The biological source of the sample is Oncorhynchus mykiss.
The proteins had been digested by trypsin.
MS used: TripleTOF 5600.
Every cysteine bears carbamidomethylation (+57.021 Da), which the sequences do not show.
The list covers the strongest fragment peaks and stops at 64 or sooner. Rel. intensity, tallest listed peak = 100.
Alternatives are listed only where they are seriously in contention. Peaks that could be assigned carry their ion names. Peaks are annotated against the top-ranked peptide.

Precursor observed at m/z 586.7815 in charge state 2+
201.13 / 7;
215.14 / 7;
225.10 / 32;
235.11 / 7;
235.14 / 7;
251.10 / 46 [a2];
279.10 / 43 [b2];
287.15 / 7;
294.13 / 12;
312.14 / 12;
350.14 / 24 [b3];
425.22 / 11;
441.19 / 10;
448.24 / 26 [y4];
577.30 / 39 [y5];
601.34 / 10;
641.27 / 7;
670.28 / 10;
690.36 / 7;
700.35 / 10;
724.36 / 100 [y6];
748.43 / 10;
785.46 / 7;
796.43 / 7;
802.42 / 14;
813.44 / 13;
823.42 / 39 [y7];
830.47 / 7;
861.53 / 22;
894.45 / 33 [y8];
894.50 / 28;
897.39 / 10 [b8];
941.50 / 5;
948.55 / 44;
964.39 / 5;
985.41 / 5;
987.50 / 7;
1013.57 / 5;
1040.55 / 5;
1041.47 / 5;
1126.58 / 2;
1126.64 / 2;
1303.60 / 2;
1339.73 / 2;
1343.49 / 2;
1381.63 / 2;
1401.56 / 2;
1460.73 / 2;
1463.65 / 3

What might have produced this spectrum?
DYAVFETATR (high)